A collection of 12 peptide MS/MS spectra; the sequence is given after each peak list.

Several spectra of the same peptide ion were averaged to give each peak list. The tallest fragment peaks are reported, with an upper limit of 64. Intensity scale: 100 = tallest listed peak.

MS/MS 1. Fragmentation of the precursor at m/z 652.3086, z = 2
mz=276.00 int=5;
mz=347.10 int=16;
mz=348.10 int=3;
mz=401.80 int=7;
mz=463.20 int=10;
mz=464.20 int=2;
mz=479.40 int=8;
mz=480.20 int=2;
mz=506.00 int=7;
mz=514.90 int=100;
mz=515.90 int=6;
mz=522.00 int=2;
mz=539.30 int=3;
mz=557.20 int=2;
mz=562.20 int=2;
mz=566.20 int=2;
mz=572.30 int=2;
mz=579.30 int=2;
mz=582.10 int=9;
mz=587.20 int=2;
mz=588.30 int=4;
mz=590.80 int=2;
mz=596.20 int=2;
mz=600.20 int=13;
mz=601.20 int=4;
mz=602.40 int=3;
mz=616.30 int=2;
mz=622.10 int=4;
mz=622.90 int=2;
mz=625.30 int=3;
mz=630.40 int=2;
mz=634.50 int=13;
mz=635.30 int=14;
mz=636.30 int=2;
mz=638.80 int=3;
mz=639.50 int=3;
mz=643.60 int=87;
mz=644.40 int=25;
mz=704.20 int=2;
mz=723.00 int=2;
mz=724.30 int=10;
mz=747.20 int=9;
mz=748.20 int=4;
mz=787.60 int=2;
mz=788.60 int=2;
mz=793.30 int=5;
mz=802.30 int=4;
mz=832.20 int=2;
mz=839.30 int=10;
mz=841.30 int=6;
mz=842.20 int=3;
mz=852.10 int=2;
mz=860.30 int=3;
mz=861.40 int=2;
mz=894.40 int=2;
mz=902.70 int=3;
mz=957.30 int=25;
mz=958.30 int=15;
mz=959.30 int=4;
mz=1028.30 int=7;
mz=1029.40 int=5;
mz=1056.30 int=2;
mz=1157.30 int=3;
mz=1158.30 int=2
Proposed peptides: {"C[+57.0215]DAPLFHSQTK": "secure"}
Fragment assignments:
- 463.20: y4
- 600.20: y5 +H
- 747.20: y6 +F
- 860.30: y7 +L
- 957.30: y8 +P
- 479.40: y8(2+)
- 514.90: y9(2+) +A
- 276.00: b2 +C[+57.0215]D
- 347.10: b3 +A
- 557.20: b5 +PL
- 704.20: b6 +F
- 841.30: b7 +H
- 1056.30: b9 +SQ
- 1157.30: b10 +T
- 582.10: y5-18
- 643.60: p-18(2+)
- 464.20: y4+i
- 601.20: y5+i
- 748.20: y6+i
- 842.20: b7+i
- 861.40: y7+i
- 958.30: y8+i
- 1158.30: b10+i

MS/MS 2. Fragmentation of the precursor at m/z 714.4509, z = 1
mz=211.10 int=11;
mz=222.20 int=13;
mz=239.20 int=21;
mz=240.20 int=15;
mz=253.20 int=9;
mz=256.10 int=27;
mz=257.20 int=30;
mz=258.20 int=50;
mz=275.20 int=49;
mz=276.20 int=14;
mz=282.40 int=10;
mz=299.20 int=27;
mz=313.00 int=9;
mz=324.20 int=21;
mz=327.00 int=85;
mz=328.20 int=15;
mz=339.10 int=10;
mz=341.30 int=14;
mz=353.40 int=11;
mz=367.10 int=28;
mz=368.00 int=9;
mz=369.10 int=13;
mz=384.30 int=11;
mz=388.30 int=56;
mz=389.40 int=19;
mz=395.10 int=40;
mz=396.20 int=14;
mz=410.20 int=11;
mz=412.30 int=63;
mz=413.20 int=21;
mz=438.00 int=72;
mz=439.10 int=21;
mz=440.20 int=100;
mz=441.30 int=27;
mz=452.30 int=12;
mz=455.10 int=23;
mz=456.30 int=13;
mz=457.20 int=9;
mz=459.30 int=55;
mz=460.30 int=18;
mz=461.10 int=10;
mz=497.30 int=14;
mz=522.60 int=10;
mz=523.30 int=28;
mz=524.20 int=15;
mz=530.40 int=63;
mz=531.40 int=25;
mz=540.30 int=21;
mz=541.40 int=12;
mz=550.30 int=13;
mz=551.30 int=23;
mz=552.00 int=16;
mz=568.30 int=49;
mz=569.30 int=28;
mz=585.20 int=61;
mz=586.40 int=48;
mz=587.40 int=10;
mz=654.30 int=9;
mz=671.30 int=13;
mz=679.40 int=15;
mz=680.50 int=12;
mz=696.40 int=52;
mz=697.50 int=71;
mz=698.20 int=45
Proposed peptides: {"ALAALQK": "secure"}
Fragment assignments:
- 275.20: y2 +QK
- 388.30: y3 +L
- 459.30: y4 +A
- 530.40: y5 +A
- 256.10: b3 +ALA
- 327.00: b4 +A
- 440.20: b5 +L
- 568.30: b6 +Q
- 257.20: y2-18
- 258.20: y2-17
- 550.30: b6-18
- 299.20: a4
- 412.30: a5
- 540.30: a6
- 696.40: p-18
- 389.40: y3+i
- 441.30: b5+i
- 460.30: y4+i
- 531.40: y5+i

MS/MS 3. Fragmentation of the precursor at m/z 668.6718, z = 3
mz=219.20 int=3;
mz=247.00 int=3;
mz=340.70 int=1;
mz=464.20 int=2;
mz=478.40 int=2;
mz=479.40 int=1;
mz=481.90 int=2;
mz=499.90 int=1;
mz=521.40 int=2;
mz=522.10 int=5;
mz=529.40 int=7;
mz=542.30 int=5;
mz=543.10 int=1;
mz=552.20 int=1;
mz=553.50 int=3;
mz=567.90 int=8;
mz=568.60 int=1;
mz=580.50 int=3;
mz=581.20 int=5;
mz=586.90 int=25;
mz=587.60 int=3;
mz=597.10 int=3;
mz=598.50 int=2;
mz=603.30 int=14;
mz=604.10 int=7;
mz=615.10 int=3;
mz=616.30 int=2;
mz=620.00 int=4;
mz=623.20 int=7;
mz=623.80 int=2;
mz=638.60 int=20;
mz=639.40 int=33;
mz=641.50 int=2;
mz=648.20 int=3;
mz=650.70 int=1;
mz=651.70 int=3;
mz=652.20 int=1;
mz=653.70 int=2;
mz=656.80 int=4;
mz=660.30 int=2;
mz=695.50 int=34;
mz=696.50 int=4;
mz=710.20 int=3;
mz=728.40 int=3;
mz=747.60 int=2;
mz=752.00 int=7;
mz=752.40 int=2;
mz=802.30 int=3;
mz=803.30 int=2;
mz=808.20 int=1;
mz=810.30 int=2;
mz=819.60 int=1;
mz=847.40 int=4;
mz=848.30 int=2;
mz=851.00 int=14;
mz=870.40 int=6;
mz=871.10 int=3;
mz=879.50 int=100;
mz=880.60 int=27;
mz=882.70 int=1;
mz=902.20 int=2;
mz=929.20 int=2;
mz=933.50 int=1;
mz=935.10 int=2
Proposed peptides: {"FVGPTLIAYSM[+15.9949]EHPGAAAR": "secure"}
Fragment assignments:
- 542.30: y6
- 478.40: y9(2+) +M[+15.9949]EH
- 603.30: y11(2+) +YS
- 638.60: y12(2+) +A
- 695.50: y13(2+) +I
- 752.00: y14(2+) +L
- 802.30: y15(2+) +T
- 851.00: y16(2+) +P
- 567.90: y16(3+)
- 879.50: y17(2+) +G
- 586.90: y17(3+)
- 247.00: b2 +FV
- 615.10: b6
- 728.40: b7 +I

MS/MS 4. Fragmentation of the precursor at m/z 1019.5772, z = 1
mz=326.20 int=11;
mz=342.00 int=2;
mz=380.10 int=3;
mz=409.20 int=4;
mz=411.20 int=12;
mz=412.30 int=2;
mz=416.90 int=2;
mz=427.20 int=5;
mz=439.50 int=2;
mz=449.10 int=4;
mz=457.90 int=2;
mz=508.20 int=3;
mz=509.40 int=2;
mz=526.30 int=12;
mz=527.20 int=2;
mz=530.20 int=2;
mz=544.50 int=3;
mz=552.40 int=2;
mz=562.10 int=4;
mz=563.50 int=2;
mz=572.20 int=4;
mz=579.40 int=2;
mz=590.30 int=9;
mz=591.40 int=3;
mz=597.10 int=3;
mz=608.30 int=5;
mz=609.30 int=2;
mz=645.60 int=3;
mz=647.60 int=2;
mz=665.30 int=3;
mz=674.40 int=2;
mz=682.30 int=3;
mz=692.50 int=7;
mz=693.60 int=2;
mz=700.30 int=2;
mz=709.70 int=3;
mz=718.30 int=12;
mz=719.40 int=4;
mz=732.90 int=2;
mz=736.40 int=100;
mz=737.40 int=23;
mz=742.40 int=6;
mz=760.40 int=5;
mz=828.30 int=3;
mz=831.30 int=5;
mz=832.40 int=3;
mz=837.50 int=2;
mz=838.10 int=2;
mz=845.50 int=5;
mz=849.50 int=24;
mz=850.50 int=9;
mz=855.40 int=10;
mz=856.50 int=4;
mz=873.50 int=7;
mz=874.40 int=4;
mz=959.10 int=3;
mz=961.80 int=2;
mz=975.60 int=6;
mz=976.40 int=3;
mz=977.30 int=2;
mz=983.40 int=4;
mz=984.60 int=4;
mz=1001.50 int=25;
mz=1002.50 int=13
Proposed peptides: {"GILPIDTYK": "secure"}
Fragment assignments:
- 411.20: y3 +TYK
- 526.30: y4 +D
- 736.40: y6 +PI
- 849.50: y7 +L
- 855.40: b8-18
- 1001.50: p-18
- 412.30: y3+i
- 527.20: y4+i
- 737.40: y6+i
- 850.50: y7+i
- 856.50: b8-18+i

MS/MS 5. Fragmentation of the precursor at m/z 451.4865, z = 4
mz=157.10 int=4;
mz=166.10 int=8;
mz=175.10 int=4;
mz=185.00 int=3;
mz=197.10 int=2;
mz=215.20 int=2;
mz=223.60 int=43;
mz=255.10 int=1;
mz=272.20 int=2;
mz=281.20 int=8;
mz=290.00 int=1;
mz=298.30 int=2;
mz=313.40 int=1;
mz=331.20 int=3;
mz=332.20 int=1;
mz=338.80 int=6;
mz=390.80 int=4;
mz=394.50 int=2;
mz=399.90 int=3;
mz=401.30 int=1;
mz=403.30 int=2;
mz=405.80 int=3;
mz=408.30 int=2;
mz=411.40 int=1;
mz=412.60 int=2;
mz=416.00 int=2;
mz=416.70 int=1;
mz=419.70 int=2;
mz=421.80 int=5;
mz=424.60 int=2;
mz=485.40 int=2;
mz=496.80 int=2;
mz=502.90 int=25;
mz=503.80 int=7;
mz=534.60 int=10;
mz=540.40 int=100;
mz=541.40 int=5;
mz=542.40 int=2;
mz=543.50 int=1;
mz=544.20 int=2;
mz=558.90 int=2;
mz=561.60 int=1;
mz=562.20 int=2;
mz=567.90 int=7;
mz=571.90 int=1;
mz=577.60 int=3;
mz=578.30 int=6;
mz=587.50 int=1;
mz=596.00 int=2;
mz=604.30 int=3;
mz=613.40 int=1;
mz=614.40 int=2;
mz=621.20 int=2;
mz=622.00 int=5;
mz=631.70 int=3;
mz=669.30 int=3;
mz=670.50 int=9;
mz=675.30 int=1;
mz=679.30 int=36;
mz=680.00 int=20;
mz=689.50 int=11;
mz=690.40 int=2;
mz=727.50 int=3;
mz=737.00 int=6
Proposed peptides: {"ALLKDKEISEDDDRR": "secure"}
Fragment assignments:
- 175.10: y1 +R
- 331.20: y2 +R
- 166.10: y2(2+)
- 223.60: y3(2+) +D
- 567.90: y9(2+)
- 631.70: y10(2+) +K
- 689.50: y11(2+) +D
- 502.90: y12(3+) +K
- 540.40: y13(3+) +L
- 185.00: b2 +AL
- 669.30: b6
- 399.90: b7(2+) +E
- 622.00: b11(2+)
- 679.30: b12(2+) +D
- 737.00: b13(2+) +D
- 670.50: b12-18(2+)
- 534.60: y13-18(3+) or y13-17(3+)

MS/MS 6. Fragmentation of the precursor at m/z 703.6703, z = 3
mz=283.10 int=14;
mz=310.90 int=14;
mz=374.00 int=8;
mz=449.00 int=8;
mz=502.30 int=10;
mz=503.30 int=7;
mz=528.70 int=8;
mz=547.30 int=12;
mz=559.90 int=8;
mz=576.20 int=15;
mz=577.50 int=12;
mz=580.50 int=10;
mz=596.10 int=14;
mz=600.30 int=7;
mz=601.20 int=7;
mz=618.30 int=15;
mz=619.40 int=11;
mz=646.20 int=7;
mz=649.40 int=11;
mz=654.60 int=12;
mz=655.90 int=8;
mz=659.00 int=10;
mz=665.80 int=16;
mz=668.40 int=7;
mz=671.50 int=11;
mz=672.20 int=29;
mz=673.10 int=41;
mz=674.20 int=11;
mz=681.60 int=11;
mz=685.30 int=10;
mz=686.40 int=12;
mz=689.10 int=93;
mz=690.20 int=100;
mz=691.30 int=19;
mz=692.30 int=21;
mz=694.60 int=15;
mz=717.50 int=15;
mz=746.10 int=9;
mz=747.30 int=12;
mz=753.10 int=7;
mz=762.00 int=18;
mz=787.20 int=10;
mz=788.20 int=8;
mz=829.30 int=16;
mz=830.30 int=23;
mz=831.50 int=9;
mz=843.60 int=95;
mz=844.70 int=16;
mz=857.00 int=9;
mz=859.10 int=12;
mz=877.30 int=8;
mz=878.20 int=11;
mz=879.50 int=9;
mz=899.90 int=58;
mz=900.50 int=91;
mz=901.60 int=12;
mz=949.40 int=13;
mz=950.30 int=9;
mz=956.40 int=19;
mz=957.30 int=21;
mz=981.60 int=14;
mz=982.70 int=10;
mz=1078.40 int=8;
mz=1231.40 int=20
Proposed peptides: {"FYIYEAYKDEDAVAFHK": "secure"}
Fragment assignments:
- 502.30: y4
- 601.20: y5 +V
- 672.20: y6 +A
- 580.50: y10(2+)
- 762.00: y13(2+) +EAY
- 843.60: y14(2+) +Y
- 899.90: y15(2+) +I
- 600.30: y15(3+)
- 981.60: y16(2+) +Y
- 1078.40: b8
- 753.10: y13-18(2+)
- 283.10: a2
- 787.20: b6 or y7

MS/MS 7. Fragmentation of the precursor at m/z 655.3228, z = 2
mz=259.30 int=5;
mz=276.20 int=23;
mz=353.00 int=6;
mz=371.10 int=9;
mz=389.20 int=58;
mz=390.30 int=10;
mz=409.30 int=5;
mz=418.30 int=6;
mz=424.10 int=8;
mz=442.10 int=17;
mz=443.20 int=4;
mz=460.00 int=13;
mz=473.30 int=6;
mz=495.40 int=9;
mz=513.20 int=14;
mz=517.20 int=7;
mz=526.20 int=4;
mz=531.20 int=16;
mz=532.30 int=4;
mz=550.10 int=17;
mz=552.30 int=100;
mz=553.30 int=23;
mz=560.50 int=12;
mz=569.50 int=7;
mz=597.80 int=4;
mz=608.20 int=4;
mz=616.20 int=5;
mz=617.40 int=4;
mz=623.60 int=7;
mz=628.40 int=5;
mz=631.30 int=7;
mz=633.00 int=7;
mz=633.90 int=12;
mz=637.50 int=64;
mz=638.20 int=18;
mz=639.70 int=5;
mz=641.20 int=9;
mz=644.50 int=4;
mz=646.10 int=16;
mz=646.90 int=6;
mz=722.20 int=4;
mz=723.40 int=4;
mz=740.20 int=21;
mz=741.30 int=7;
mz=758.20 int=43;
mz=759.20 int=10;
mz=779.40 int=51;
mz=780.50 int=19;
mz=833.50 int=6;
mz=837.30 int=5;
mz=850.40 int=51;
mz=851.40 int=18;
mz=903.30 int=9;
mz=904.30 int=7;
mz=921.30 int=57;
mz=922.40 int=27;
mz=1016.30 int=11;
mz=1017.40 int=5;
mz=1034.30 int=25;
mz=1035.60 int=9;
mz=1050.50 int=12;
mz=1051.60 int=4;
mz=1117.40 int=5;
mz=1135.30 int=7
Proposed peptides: {"DGSEAAQVYITR": "secure"}
Fragment assignments:
- 276.20: y2 +TR
- 389.20: y3 +I
- 552.30: y4 +Y
- 779.40: y6 +QV
- 850.40: y7 +A
- 1050.50: y9 +EA
- 597.80: y11(2+) +GS
- 460.00: b5
- 531.20: b6 +A
- 758.20: b8 +QV
- 921.30: b9 +Y
- 1034.30: b10 +I
- 371.10: b4-18
- 442.10: b5-18
- 513.20: b6-18
- 641.20: b7-18
- 740.20: b8-18
- 903.30: b9-18
- 1117.40: b11-18
- 631.30: a7
- 646.10: p-18(2+)
- 443.20: b5-18+i
- 532.30: b6+i
- 553.30: y4+i
- 759.20: b8+i
- 780.50: y6+i
- 851.40: y7+i
- 922.40: b9+i
- 1051.60: y9+i

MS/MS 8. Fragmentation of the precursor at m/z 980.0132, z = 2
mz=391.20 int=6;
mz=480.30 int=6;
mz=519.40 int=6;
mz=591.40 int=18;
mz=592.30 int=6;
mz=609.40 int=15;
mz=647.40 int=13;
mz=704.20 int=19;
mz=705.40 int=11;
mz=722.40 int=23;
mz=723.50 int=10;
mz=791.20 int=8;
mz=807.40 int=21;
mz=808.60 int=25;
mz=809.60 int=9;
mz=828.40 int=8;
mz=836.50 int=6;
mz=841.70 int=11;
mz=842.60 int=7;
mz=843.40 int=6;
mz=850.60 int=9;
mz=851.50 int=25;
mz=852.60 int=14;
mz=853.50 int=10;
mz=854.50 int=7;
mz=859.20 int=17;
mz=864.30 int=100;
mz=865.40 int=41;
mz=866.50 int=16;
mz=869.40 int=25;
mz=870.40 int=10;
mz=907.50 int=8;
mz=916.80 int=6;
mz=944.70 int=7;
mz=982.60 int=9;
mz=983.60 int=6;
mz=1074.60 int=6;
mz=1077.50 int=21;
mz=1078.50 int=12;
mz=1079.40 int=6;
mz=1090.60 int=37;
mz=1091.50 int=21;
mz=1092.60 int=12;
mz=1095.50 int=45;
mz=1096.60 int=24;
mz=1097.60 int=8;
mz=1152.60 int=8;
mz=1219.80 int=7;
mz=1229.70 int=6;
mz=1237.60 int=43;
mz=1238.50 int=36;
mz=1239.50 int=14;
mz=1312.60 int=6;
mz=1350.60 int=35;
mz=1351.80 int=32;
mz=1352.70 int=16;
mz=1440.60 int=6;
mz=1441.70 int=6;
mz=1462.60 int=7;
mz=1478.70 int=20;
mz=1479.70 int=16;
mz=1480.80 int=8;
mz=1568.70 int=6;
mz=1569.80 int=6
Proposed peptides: {"EITHQLFLLGC[+57.0215]GAQMLK": "secure"}
Fragment assignments:
- 391.20: y3 +MLK
- 519.40: y4 +Q
- 647.40: y6 +GA
- 807.40: y7 +C[+57.0215]
- 864.30: y8 +G
- 1090.60: y10 +LL
- 1237.60: y11 +F
- 1350.60: y12 +L
- 1478.70: y13 +Q
- 808.60: y14(2+) +H
- 859.20: y15(2+) +T
- 609.40: b5
- 722.40: b6 +L
- 869.40: b7 +F
- 982.60: b8 +L
- 1095.50: b9 +L
- 1152.60: b10 +G
- 1312.60: b11 +C[+57.0215]
- 1440.60: b13 +GA
- 1568.70: b14 +Q
- 591.40: b5-18
- 704.20: b6-18
- 851.50: b7-18
- 1077.50: b9-18
- 723.50: b6+i
- 852.60: b7-18+i
- 865.40: y8+i
- 870.40: b7+i
- 983.60: b8+i
- 1078.50: b9-18+i
- 1091.50: y10+i
- 1096.60: b9+i
- 1238.50: y11+i
- 1441.70: b13+i
- 1479.70: y13+i
- 1569.80: b14+i

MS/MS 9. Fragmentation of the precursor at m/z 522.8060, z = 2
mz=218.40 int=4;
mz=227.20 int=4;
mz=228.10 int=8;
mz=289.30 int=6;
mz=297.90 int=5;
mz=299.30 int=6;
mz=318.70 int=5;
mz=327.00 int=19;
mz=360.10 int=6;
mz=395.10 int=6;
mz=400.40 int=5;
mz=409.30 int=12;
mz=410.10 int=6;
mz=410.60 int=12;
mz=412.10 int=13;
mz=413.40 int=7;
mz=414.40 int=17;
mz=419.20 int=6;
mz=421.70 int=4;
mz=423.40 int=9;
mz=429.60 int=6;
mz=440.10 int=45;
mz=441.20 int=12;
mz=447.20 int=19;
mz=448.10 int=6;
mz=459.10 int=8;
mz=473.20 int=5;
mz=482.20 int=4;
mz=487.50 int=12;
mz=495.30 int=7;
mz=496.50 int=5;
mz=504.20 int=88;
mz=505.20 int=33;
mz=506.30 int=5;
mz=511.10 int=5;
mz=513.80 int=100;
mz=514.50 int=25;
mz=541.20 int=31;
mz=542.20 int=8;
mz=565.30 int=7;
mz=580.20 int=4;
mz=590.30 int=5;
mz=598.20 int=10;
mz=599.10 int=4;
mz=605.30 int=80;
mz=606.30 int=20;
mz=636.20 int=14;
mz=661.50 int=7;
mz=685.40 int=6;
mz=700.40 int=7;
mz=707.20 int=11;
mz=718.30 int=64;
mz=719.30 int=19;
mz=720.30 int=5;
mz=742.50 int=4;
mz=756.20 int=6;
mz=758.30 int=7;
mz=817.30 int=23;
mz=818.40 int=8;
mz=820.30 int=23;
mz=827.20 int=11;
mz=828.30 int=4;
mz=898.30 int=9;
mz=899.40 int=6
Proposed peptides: {"GGIVLTGSAAAK": "secure"}
Fragment assignments:
- 360.10: y4
- 447.20: y5 +S
- 504.20: y6 +G
- 605.30: y7 +T
- 718.30: y8 +L
- 817.30: y9 +V
- 409.30: y9(2+)
- 228.10: b3 +GGI
- 327.00: b4 +V
- 440.10: b5 +L
- 541.20: b6 +T
- 598.20: b7 +G
- 685.40: b8 +S
- 756.20: b9 +A
- 827.20: b10 +A
- 898.30: b11 +A
- 700.40: y8-18
- 580.20: b7-18
- 412.10: a5
- 513.80: p-18(2+)
- 514.50: p-17(2+)
- 441.20: b5+i
- 448.10: y5+i
- 505.20: y6+i
- 542.20: b6+i
- 599.10: b7+i
- 606.30: y7+i
- 719.30: y8+i
- 818.40: y9+i
- 828.30: b10+i
- 899.40: b11+i

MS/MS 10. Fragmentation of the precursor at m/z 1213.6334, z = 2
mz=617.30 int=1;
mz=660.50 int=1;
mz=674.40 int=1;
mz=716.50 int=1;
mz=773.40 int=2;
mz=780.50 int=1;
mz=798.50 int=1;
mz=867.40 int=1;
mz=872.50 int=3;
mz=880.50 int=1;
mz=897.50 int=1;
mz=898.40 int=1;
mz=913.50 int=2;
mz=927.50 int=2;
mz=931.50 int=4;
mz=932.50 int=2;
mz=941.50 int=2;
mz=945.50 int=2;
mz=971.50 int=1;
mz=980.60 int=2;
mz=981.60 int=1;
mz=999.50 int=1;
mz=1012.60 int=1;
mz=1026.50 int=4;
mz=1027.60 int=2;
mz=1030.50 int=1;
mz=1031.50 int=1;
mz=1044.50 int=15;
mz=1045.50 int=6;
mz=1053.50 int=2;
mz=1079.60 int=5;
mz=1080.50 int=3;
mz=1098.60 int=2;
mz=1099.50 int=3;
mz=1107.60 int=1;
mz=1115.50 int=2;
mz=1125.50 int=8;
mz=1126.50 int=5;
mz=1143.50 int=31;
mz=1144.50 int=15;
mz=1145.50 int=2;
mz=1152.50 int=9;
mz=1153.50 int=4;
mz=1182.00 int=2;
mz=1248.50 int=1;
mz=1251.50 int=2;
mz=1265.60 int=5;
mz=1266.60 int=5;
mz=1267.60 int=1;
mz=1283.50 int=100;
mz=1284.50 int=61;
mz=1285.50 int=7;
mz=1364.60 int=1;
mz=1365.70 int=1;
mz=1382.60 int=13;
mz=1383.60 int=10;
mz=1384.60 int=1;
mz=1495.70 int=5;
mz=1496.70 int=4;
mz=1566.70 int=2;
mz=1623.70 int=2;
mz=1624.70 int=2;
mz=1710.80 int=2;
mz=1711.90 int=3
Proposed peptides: {"GDVVVM[+15.9949]VSGALVPSGTTNTASVHVL": "probable"}
Fragment assignments:
- 1099.50: y11
- 1283.50: y13 +PS
- 1382.60: y14 +V
- 1495.70: y15 +L
- 1623.70: y17 +GA
- 1710.80: y18 +S
- 931.50: b10
- 1044.50: b11 +L
- 1143.50: b12 +V
- 1265.60: y13-18
- 1026.50: b11-18
- 1125.50: b12-18
- 932.50: b10+i
- 1027.60: b11-18+i
- 1045.50: b11+i
- 1144.50: b12+i
- 1284.50: y13+i
- 1383.60: y14+i
- 1496.70: y15+i
- 1624.70: y17+i

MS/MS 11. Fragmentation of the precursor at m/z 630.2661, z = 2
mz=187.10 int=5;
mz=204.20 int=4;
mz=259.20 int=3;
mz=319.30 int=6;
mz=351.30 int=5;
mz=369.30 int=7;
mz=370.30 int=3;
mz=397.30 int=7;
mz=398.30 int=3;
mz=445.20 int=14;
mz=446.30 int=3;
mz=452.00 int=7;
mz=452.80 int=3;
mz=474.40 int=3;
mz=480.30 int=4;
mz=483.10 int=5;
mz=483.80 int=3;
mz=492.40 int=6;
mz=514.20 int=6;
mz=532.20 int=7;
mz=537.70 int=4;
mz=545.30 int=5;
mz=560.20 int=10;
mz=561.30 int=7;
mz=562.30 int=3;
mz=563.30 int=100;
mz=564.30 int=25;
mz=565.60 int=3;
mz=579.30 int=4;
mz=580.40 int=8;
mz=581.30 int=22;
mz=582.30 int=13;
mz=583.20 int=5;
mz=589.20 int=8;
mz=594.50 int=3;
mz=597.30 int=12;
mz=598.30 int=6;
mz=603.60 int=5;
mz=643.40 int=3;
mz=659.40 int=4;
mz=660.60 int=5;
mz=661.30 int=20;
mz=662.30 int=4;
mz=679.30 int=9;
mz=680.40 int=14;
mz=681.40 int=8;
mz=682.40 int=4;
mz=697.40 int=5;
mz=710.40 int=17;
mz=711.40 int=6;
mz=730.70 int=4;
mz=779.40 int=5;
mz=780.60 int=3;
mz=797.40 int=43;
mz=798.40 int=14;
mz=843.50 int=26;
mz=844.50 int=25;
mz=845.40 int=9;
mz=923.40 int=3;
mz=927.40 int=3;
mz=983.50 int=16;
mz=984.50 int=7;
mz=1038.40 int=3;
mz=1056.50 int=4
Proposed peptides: {"EFGESM[+15.9949]PFDGK": "secure"}
Fragment assignments:
- 204.20: y2 +GK
- 319.30: y3 +D
- 563.30: y5 +PF
- 710.40: y6 +M[+15.9949]
- 797.40: y7 +S
- 983.50: y9 +GE
- 697.40: b6
- 1056.50: b9 +PFD
- 187.10: y2-17
- 545.30: y5-18
- 779.40: y7-18
- 259.20: b2-18
- 445.20: b4-18
- 532.20: b5-18
- 679.30: b6-18
- 923.40: b8-18
- 1038.40: b9-18
- 446.30: b4-18+i
- 564.30: y5+i
- 711.40: y6+i
- 780.60: y7-18+i
- 798.40: y7+i
- 984.50: y9+i

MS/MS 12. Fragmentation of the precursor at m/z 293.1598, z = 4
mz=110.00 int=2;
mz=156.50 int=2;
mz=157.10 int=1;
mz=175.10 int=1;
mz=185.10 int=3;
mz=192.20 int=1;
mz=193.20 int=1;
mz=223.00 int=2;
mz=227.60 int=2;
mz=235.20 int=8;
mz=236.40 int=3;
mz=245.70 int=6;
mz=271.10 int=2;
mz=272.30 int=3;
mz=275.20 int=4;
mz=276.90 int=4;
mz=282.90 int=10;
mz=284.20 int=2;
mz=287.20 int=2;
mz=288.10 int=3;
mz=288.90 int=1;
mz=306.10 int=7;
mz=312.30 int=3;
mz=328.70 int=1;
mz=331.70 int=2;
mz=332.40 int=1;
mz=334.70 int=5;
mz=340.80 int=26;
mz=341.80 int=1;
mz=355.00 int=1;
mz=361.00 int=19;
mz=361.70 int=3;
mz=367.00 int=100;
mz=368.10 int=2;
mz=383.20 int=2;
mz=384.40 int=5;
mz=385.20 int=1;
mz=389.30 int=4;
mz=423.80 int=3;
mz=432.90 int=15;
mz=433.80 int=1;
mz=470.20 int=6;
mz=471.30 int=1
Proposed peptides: {"APHPSPLSAHR": "secure"}
Fragment assignments:
- 470.20: y4
- 340.80: y6(2+) +PL
- 384.40: y7(2+) +S
- 432.90: y8(2+) +P
- 367.00: y10(3+) +PH
- 306.10: b3 +APH
- 245.70: b5(2+) +PS
- 361.00: y10-18(3+)
- 288.10: b3-18
- 282.90: y8-18(3+) or y5-18(2+)
- 110.00: Imm-H
- 471.30: y4+i

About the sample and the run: Sample from Escherichia coli. Ions fragmented via CID. Fragments were measured at unit resolution, so match them within 0.5 m/z.